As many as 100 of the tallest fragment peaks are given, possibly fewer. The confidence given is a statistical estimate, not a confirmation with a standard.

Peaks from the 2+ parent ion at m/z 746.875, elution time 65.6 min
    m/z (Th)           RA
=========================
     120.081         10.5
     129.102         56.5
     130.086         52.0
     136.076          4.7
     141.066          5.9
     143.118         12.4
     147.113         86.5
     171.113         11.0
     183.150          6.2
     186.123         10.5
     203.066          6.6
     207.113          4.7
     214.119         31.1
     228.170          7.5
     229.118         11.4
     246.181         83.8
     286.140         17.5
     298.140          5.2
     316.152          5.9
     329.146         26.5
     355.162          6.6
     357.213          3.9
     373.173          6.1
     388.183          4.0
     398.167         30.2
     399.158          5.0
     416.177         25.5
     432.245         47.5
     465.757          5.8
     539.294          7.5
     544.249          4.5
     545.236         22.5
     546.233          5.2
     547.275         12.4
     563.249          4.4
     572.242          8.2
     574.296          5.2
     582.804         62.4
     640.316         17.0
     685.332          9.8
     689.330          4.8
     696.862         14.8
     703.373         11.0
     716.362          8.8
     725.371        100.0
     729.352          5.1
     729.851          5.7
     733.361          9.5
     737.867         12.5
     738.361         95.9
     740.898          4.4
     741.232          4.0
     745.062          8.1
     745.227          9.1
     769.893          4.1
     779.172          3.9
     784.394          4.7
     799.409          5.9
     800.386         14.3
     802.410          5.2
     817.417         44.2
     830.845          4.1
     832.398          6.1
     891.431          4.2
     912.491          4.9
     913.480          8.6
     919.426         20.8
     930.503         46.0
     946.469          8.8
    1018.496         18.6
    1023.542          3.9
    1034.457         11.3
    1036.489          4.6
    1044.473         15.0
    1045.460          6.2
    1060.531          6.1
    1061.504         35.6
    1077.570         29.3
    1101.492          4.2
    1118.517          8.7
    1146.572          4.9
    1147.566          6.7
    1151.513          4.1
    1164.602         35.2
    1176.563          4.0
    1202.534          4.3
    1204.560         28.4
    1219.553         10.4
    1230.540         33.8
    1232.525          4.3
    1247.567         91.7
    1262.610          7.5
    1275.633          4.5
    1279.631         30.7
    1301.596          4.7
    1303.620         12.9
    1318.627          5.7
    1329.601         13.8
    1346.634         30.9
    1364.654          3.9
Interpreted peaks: [(147.113, "y(1) +K"), (246.181, "y(2) +V"), (432.245, "y(4) +GE"), (547.275, "y(5) +D"), (703.373, "y(6) +R"), (817.417, "y(7) +N"), (930.503, "y(8) +L"), (465.757, "y(8)^2"), (1077.570, "y(9) +F"), (1164.602, "y(10) +S"), (582.804, "y(10)^2"), (1279.631, "y(11) +D"), (640.316, "y(11)^2"), (696.862, "y(12)^2 +L"), (214.119, "b(2) +[Carbamyl]-GL"), (329.146, "b(3) +D"), (416.177, "b(4) +S"), (563.249, "b(5) +F"), (946.469, "b(8) +LNR"), (1061.504, "b(9) +D"), (1118.517, "b(10) +G"), (1247.567, "b(11) +E"), (1346.634, "b(12) +V"), (129.102, "y(1)-H2O"), (130.086, "y(1)-NH3"), (228.170, "y(2)-H2O"), (357.213, "y(3)-H2O"), (799.409, "y(7)-H2O"), (800.386, "y(7)-NH3"), (912.491, "y(8)-H2O"), (913.480, "y(8)-NH3"), (1147.566, "y(10)-NH3"), (574.296, "y(10)-NH3^2"), (1262.610, "y(11)-NH3"), (398.167, "b(4)-H2O"), (545.236, "b(5)-H2O"), (1044.473, "b(9)-NH3"), (1101.492, "b(10)-NH3"), (1230.540, "b(11)-NH3"), (1329.601, "b(12)-NH3"), (186.123, "a(2)"), (388.183, "a(4)"), (737.867, "precursor-H2O^2"), (738.361, "precursor-NH3^2"), (203.066, "DS internal"), (229.118, "LD internal"), (286.140, "GEV internal"), (298.140, "LDS-H2O internal"), (316.152, "LDS internal"), (120.081, "immonium F")]
Ranking:
1) [Carbamyl]-GLDSFLNRDGEVK, probability 99%
Chemical formula: C63H101N19O23; Protein match: Serine/threonine-protein phosphatase 1 regulatory subunit 10 (PPP1R10, Q96QC0); Position in protein: 14-26

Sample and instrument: In terms of species, the sample is from Homo sapiens. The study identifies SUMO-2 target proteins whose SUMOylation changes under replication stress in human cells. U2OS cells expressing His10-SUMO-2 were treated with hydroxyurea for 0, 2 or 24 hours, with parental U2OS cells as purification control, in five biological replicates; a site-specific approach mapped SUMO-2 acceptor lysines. Sample details: strain: U2OS; treatment: untreated; time: 0 h; extract: His10-SUMO-2 conjugate purification (denaturing). The proteins were cleaved with trypsin. The experiment used HCD for fragmentation.